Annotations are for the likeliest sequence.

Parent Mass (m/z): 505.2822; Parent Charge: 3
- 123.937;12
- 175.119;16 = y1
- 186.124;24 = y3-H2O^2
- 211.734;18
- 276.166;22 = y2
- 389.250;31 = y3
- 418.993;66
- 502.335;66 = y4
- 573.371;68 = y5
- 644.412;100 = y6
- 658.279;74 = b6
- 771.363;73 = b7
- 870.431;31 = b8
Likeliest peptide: EGDREAIVAALLTR 0.99
Modified residues: none | Elemental formula: C64H112N20O22 | Monoisotopic mass: 1512.8260 Da | Error: -0.8 ppm | Intensity explained: 84% | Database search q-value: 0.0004 | Protein match: Probable ATP-dependent RNA helicase DDX27 (DDX27, Q96GQ7) | Protein positions: 416-429 | Measured neutral mass: 1512.825 Da

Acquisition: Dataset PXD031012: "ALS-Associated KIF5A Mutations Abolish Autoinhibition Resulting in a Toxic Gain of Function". Sampled organism(s): Homo sapiens. Experimental condition: strain: SK-N-AS; material: cell lysate; treatment: anti-V5 immunoprecipitation; time: 24 h after transfection; extract: V5 immunoprecipitate eluate; method: nanoLC C18, positive mode, DDA, Q Exactive. Digested with trypsin.